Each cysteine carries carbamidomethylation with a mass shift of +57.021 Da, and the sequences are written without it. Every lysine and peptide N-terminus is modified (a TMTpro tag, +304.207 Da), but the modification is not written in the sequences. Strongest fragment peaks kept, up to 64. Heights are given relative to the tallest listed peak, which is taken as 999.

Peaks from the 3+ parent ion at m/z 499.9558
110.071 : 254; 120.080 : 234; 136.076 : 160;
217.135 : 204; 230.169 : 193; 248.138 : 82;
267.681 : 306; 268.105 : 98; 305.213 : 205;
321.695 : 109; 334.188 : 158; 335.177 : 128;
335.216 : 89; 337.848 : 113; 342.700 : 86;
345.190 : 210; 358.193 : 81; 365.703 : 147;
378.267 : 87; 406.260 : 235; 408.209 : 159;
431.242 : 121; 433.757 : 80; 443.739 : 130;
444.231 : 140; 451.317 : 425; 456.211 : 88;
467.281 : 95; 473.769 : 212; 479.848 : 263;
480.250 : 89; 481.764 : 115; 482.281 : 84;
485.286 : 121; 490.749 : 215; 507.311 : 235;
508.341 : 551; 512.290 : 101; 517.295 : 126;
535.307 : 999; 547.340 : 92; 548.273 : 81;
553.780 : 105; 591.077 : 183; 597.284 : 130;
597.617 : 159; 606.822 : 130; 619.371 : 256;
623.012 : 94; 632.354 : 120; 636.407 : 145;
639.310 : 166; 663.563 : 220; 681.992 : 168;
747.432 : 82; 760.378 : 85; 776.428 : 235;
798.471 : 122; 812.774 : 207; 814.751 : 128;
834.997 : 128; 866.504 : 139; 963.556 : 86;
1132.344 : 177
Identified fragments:
y1 +K 451.317
y2 +G 508.341
y3 +Q 636.407
y5 +FT[Dehydrated] 866.504
y5^2 433.757
y6 +P 963.556
y6^2 482.281
b1 +T 406.260
b2 +E 535.307
b3 +P 632.354
y3-NH3 619.371
y6-NH3^2 473.769
b2-H2O 517.295
a1 378.267
a2 507.311
immonium F 120.080
whole tag 305.213
Candidate: TEPFT[Dehydrated]QGK [probable]
Precursor error: -1.9 ppm
Share of listed intensity explained: 38%
Backbone bonds with an ion: 6 of 7
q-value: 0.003
Source protein: A-kinase anchor protein 12 (AKAP12, Q02952)
Residues: 1103-1110
Taxon: Homo sapiens
Measured neutral mass: 1496.846 Da
Order not fixed by the main ion series: F4-T5

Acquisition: Sample origin: Homo sapiens. Sample conditions: run type: fraction series; material: spinal cord tissue; extract: high-pH reversed-phase peptide fraction; fraction: 86. The protein sample was treated with trypsin for digestion. Instrument: Orbitrap Astral (fragmentation by HCD).